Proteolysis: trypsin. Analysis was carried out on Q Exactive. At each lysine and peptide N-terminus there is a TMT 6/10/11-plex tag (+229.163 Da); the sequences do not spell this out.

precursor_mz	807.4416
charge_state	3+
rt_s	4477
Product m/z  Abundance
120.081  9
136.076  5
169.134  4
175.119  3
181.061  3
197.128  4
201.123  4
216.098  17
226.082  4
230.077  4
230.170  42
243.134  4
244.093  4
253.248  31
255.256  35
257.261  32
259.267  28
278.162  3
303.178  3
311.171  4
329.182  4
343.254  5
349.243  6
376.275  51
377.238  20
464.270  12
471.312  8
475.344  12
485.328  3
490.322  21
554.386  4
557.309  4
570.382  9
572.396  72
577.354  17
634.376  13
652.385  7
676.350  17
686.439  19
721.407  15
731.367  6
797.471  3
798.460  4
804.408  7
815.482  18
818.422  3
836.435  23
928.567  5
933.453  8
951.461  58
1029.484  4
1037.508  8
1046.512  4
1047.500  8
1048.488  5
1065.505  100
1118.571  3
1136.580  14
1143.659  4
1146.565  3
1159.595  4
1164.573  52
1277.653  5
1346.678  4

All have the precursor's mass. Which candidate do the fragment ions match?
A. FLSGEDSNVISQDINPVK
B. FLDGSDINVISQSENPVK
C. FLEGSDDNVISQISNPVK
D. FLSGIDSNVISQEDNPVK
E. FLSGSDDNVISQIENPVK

E, i.e. FLSGSDDNVISQIENPVK.

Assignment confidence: 99%
What each peak is:
y1+ 376.28
y2+ 475.34
y3+ 572.40
y4+ 686.44
y5+ 815.48
y6+ 928.57
y8+ 1143.66
b1+ 377.24
b2+ 490.32
b3+ 577.35
b4+ 634.38
b5+ 721.41
b6+ 836.44
b7+ 951.46
b8+ 1065.51
b9+ 1164.57
b10+ 1277.65
y3-H2O+ 554.39
y5-H2O+ 797.47
y5-NH3+ 798.46
b6-H2O+ 818.42
b7-H2O+ 933.45
b8-H2O+ 1047.50
b9-H2O+ 1146.57
b11-H2O+ 1346.68
a1+ 349.24
a8+ 1037.51
a9+ 1136.58
int PV-CO 169.13
int PV 197.13
int LS 201.12
int SQ 216.10
int EN-H2O 226.08
int DN 230.08
int IE 243.13
int EN 244.09
int NPV 311.17
int ISQ 329.18
imm. F 120.08
tag ion 230.17